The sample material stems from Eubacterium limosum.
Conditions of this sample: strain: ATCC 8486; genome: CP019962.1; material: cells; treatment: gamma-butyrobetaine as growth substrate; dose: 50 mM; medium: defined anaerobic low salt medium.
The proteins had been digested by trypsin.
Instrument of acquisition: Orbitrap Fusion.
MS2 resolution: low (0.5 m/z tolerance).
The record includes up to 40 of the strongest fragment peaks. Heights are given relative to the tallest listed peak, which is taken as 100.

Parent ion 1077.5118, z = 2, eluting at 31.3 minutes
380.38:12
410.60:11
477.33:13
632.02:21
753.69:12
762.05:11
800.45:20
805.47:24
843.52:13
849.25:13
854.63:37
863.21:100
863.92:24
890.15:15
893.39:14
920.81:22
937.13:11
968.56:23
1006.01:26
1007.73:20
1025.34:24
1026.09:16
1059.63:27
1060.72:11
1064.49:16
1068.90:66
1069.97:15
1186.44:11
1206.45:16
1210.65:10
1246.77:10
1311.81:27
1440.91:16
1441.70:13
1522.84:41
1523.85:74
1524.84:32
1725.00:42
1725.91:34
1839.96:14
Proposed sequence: GSGIDPSTQTELYNTLSDAGK
Confidence: 0.90
Modifications: none | Molecular formula: C90H144N24O37 | Theoretical neutral mass: 2153.0124 Da | Mass error: -1.6 ppm | Intensity explained: 56% | Bonds covered: 7 of 20 | Measured neutral mass: 2153.009 Da
Peaks accounted for:
* 477.33 = y5
* 762.05 = y14-H2O^2
* 805.47 = y8
* 843.52 = b9
* 863.21 = y16^2
* 920.81 = y17^2
* 968.56 = y9
* 1064.49 = y10-NH3
* 1068.90 = p-H2O^2
* 1186.44 = b12
* 1210.65 = y11
* 1311.81 = y12
* 1523.85 = y14-NH3
* 1524.84 = y14-NH3 M+1
* 1725.00 = y16
* 1725.91 = y16 M+1
* 1839.96 = y17